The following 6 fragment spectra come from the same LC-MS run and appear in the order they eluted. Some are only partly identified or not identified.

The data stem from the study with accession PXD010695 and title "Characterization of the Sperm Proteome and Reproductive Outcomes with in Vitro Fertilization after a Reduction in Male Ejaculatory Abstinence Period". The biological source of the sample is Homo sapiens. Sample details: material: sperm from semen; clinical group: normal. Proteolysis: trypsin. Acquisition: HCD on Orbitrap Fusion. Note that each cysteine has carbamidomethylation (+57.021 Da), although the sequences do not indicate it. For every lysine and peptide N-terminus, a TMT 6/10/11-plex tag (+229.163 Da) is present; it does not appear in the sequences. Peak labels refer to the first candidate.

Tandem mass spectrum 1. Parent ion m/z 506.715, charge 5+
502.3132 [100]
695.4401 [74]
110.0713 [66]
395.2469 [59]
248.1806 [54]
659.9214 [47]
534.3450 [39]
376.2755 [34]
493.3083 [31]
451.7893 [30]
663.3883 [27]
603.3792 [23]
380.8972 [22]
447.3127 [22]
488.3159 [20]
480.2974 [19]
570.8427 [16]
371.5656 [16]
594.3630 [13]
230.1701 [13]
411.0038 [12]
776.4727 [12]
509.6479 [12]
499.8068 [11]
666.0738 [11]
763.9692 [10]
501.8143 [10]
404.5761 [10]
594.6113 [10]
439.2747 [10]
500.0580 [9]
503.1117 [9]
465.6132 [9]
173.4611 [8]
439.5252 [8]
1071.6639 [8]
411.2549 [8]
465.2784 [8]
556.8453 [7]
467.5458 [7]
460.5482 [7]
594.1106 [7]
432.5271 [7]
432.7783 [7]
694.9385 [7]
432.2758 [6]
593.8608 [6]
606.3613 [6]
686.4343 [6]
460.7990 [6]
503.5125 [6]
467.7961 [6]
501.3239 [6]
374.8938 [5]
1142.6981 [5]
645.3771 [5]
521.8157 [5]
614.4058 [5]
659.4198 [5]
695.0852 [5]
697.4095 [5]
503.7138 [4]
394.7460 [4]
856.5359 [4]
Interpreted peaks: nothing assigned
Sequences that fit: no peptide assigned
Observed mass: 2528.539 Da

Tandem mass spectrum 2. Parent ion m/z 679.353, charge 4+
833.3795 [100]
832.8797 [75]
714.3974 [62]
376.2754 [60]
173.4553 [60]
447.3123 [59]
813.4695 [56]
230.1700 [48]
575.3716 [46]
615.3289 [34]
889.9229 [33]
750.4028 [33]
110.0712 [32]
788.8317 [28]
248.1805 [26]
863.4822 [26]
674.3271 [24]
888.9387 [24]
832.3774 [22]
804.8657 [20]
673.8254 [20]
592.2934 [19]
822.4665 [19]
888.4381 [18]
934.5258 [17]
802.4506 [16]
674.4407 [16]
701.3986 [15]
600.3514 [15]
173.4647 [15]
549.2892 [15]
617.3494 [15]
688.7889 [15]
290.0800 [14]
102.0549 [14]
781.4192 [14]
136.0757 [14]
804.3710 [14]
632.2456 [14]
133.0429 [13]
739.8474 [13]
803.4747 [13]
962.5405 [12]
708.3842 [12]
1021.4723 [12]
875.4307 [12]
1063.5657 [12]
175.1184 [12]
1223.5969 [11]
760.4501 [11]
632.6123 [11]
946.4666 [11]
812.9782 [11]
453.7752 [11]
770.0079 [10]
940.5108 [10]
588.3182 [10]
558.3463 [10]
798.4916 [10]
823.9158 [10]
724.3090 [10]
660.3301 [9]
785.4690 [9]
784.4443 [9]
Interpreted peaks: 376.2754: y1, 447.3123: y2, 230.1700: tag ion, 575.3716: y3, 110.0712: Imm-H, 674.3271: b10²⁺ isotope, 888.9387: y13²⁺ isotope, 673.8254: b10²⁺, 592.2934: b9²⁺, 888.4381: y13²⁺, 802.4506: b6, 674.4407: y4, 701.3986: b5, 102.0549: Imm-E, 136.0757: Imm-Y, 803.4747: y5, 588.3182: b4, 558.3463: y3-NH3, 823.9158: y12²⁺, 785.4690: y5-H2O, 784.4443: b6-H2O
Sequences that fit: {"GATELTHEDYMEGILEVQAK with a sodium ion in place of a proton (+21.982 Da) (unlocalised)": "90%"}
Observed mass: 2713.383 Da

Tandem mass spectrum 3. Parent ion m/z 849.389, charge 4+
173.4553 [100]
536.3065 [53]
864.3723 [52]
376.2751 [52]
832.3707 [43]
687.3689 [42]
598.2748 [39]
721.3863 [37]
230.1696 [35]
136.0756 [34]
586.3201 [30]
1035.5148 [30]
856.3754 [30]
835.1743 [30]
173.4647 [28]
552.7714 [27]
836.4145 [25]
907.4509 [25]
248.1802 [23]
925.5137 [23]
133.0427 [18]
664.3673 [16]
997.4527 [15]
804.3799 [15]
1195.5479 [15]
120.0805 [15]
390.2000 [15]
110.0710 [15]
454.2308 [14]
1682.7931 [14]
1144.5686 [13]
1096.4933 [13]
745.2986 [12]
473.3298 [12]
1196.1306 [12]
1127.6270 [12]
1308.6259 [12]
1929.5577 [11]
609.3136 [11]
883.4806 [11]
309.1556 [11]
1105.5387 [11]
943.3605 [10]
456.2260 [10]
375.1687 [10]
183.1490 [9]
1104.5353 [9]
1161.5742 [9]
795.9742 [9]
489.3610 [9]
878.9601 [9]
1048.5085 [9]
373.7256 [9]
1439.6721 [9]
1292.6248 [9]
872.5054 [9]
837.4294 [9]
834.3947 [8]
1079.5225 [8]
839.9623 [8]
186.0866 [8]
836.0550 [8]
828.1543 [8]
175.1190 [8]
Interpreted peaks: 536.3065: y2, 376.2751: y1, 687.3689: b4, 721.3863: y4, 230.1696: tag ion, 136.0756: Imm-Y, 586.3201: b3, 1035.5148: b7, 856.3754: y12²⁺, 836.4145: y5, 907.4509: b6, 133.0427: Imm-C(cam), 664.3673: y3, 1195.5479: b8, 120.0805: Imm-F, 390.2000: b1, 1682.7931: b12, 1096.4933: y7, 745.2986: internal-PPNFCE, 1308.6259: b9, 309.1556: internal-NPP, 456.2260: internal-PPNF, 375.1687: internal-M(+15.99)LN
Sequences that fit: {"CPVTYGQCLM(+15.99)LNPPNFCEMDGQCK at M+1": "75%", "CPVTYGQCLMLNPPNFCEM(+15.99)DGQCK at M+1": "15%"}
Observed mass: 3393.527 Da (M+1 peak)

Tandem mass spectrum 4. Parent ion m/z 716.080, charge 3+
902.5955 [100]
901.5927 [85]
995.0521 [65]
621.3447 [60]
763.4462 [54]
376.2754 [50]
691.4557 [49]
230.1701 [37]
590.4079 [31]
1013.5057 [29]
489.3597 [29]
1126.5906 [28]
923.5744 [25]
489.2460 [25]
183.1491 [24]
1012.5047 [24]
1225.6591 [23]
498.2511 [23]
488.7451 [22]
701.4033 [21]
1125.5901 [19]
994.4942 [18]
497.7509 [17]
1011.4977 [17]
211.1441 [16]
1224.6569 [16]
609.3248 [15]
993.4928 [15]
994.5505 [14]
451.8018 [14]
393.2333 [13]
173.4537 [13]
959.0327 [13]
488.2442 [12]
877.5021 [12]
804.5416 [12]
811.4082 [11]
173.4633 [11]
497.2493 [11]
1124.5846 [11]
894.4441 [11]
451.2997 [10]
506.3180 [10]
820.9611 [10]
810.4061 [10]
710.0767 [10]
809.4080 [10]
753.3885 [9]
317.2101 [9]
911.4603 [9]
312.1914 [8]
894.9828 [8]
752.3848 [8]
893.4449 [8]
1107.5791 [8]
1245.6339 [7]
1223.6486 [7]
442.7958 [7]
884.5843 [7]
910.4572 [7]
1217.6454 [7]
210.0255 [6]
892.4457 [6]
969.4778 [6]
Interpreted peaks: nothing assigned
Sequences that fit: no peptide assigned
Observed mass: 2145.218 Da

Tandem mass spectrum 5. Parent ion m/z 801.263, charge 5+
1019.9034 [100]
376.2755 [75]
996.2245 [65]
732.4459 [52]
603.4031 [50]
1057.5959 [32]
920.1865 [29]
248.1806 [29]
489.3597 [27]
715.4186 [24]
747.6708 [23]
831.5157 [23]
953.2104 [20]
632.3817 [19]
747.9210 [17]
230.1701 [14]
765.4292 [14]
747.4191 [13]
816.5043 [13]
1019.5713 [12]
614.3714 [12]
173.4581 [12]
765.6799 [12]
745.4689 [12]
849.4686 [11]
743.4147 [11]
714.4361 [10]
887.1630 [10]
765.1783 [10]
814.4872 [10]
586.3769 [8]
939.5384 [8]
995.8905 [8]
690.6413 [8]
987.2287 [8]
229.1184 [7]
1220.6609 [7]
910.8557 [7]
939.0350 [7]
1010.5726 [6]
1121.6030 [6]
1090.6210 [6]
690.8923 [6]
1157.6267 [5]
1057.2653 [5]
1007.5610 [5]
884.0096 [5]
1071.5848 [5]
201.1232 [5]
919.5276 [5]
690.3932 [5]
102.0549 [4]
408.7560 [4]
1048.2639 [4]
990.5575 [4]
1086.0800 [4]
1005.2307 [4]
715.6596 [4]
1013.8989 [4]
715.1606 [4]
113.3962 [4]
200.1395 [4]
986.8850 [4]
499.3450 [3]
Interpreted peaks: 376.2755: y1, 632.3817: b4, 230.1701: tag ion, 816.5043: b6, 614.3714: b4-H2O, 745.4689: b5, 586.3769: y6-NH3²⁺, 1220.6609: b10, 102.0549: Imm-E
Sequences that fit: {"TLSTIATSTDAASVVHSTDLVVEAIVENLKVK at M+3": "40%", "TLSTIATSTDAASVVHSTDLVVEAIVEN(+0.98)LKVK at M+2": "20%", "none of these": "40%"}
Observed mass: 4001.279 Da (M+3 peak)

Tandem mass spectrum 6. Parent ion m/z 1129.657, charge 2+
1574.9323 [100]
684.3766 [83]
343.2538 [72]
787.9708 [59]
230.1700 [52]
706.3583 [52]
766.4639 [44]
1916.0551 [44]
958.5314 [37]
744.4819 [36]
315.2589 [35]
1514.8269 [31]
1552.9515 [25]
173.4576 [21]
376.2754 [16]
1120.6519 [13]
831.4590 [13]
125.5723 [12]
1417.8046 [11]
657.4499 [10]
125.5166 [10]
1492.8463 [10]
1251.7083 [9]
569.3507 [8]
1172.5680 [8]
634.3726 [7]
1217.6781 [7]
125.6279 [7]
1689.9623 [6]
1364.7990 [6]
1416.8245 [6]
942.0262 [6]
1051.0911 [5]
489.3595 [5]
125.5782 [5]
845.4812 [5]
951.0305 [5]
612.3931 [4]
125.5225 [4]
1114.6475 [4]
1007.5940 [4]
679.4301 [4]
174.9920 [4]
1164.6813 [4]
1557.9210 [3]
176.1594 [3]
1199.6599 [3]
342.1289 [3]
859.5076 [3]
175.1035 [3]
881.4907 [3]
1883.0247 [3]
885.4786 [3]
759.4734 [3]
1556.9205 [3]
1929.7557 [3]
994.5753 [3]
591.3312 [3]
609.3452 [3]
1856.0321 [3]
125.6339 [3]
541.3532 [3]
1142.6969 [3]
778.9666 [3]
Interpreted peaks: 1574.9323: y13, 684.3766: b4, 343.2538: b1, 787.9708: y13²⁺, 230.1700: tag ion, 1916.0551: y16, 958.5314: y16²⁺, 744.4819: y5, 315.2589: a1, 1514.8269: b12, 376.2754: y1, 1120.6519: p-H2O²⁺, 657.4499: y4, 1251.7083: y10, 569.3507: b3, 1689.9623: y14, 1364.7990: y11, 489.3595: y2, 845.4812: y14²⁺, 1007.5940: b7, 1164.6813: y9, 1557.9210: y13-H2O isotope, 342.1289: internal-PED, 881.4907: y6, 1883.0247: b16, 1556.9205: y13-H2O, 994.5753: y7, 541.3532: a3, 778.9666: y13-H2O²⁺
Sequences that fit: {"LPEDPLLSGLLDSPALK with a sodium ion in place of a proton (+21.982 Da); the site is not settled": "90%"}
Observed mass: 2257.299 Da